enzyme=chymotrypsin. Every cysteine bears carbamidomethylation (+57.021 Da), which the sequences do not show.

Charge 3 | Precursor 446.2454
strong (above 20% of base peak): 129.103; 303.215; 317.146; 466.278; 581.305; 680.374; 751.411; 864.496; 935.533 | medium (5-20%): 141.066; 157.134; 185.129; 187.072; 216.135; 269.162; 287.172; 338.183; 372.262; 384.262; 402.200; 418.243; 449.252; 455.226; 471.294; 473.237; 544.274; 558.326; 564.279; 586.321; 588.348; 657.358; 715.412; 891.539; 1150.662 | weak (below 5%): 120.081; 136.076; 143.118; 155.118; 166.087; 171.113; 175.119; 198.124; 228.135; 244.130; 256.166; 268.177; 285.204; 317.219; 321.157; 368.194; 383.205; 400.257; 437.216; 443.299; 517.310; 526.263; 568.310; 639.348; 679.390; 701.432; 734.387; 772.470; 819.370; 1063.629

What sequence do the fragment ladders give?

Precursor m/z = 446.2454, charge = 3+, neutral mass = 1335.714 Da.

Reading the y ions from the C-terminus, with water plus a proton (19.018) as the start:
y2 338.183: +319.165 = perhaps R + Y (order unknown)
y3 466.278: +128.095 = K
y4 581.305: +115.027 = D
y5 680.374: +99.069 = V
y6 751.411: +71.037 = A
y7 864.496: +113.085 = L/I
y8 935.533: +71.037 = A
y9 1063.629: +128.096 = K
y10 1150.662: +87.033 = S
Interval from the last y ion to the full peptide (MH+): 186.06 = perhaps W, or A + D, or E + G (order unknown)

Series: b; read from: N-terminus; start: a proton (1.007):
b 187.072: +186.065 = perhaps W, or A + D, or E + G (order unknown)
b 402.200: +215.128 = perhaps K + S (order unknown)
b 473.237: +71.037 = A
b 586.321: +113.084 = L/I
b 657.358: +71.037 = A

Combined: {186.065}SKALAVDK{319.165}. These steps give only the mass of each gap. Mass does not tell L from I, so L stands for either.

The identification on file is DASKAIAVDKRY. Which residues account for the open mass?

- DA: calculated 186.064, observed 186.065
- RY: calculated 319.164, observed 319.165
Its calculated mass is 1335.715 Da, and the precursor gives 1335.714.

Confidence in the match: 99%
Annotated peaks: 136.08 = imm Y, 143.12 = internal AV-CO, 157.13 = internal AI-CO, 171.11 = internal AV, 185.13 = internal AI, 187.07 = b2, 198.12 = internal SK-H2O, 216.14 = internal SK, 244.13 = internal DK, 256.17 = internal AIA, 269.16 = internal ASK-H2O, 285.20 = internal KR, 287.17 = internal ASK, 321.16 = y2-NH3, 338.18 = y2, 384.26 = internal KAIA, 400.26 = internal SKAI, 402.20 = b4, 449.25 = y3-NH3, 455.23 = b5-H2O, 466.28 = y3, 473.24 = b5, 558.33 = a6, 564.28 = y4-NH3, 568.31 = b6-H2O, 581.31 = y4, 586.32 = b6, 639.35 = b7-H2O, 657.36 = b7, 680.37 = y5, 734.39 = y6-NH3, 751.41 = y6, 864.50 = y7, 935.53 = y8, 1063.63 = y9, 1150.66 = y10